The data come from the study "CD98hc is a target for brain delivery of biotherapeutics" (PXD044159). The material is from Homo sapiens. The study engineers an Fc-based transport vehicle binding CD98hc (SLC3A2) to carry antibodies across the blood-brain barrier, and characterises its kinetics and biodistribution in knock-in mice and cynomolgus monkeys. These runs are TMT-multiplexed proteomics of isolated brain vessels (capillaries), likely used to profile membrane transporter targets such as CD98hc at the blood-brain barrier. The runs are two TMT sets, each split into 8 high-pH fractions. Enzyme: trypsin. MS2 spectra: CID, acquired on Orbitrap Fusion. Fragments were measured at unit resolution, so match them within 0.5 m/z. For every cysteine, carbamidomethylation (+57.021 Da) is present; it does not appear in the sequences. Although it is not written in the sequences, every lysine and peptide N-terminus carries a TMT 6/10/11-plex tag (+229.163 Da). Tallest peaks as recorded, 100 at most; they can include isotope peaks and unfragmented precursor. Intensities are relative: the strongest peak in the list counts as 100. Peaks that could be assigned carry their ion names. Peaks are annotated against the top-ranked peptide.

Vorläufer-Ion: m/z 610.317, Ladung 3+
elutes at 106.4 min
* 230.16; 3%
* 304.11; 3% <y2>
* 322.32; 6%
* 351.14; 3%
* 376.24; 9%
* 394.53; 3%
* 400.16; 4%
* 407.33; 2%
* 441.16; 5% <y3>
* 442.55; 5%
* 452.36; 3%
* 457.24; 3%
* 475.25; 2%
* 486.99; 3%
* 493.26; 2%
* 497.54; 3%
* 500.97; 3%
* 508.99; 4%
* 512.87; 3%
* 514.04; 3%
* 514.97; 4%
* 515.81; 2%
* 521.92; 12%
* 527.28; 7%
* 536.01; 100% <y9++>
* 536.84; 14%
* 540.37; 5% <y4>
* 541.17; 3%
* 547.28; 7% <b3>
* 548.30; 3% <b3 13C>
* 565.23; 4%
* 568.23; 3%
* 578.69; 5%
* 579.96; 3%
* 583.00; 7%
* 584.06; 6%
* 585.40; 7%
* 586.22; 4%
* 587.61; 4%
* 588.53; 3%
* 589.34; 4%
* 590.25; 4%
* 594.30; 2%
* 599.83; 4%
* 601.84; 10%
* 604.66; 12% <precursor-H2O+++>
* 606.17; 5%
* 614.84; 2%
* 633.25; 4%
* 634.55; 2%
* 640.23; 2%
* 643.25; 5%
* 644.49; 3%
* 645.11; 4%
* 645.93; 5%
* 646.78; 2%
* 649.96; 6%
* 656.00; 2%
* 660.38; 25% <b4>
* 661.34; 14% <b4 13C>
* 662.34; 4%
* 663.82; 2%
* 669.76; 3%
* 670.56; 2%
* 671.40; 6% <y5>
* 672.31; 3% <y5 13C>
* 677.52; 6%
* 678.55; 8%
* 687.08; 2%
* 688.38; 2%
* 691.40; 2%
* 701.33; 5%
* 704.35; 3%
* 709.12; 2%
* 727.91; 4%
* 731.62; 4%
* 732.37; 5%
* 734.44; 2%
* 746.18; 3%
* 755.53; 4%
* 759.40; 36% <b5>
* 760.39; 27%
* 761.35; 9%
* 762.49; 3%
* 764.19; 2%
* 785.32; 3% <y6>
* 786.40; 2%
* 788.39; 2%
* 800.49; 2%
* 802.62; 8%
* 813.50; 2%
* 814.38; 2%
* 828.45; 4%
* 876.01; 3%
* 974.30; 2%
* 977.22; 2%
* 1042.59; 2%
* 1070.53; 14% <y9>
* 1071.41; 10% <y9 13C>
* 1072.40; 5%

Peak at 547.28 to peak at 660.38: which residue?
For a gap of 113.10, the match is leucine or isoleucine (L/I), with residue mass 113.08.

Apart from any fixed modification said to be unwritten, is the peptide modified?
No, nothing to report.

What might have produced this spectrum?
MSVIVPGMNMVHER (near certain, 99%)

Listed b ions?
b3, b4 and b5.